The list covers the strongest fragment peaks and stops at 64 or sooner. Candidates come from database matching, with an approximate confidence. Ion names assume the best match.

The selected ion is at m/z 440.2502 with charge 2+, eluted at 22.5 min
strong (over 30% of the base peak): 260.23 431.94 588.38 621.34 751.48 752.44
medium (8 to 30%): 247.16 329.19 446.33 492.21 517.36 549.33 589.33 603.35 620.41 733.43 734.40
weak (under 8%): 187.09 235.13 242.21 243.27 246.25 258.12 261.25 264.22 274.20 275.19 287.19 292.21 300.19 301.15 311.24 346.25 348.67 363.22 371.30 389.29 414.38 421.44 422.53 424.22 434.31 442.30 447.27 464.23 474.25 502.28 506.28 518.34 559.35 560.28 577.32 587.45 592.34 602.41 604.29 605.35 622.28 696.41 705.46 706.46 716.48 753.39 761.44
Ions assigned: 751.48 -> y7, 588.38 -> y6, 260.23 -> y2, 752.44 -> y7 M+1, 589.33 -> y6 M+1, 517.36 -> y5, 620.41 -> b6, 734.40 -> y7-NH3, 446.33 -> y4, 603.35 -> b6-NH3, 733.43 -> b7, 275.19 -> b2-NH3, 371.30 -> y3-H2O, 518.34 -> y5 M+1, 242.21 -> y2-H2O, 292.21 -> b2, 604.29 -> b6-NH3 M+1, 363.22 -> b3, 447.27 -> y4 M+1, 274.20 -> b2-H2O, 716.48 -> b7-NH3, 346.25 -> b3-NH3, 264.22 -> a2, 389.29 -> y3, 434.31 -> b4, 602.41 -> b6-H2O, 474.25 -> b5-NH3
Shortlist:
1. KYAAGELK [99%]
Monoisotopic mass: 878.4862 Da
Error: -0.4 ppm
Explained intensity: 61%
Measured neutral mass: 878.486 Da
Stretches of unproven order: none

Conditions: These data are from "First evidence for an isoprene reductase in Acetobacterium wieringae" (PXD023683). Sample details: organism: enrichment culture (Acetobacterium wieringae and Comamonas sp.); material: cells; medium: H2/bicarbonate minimal medium; treatment: no isoprene; time: 10 days. Proteins were cut into peptides with trypsin. How were the spectra acquired? On Orbitrap Fusion Lumos, using HCD. Fragment tolerance: 0.5 m/z.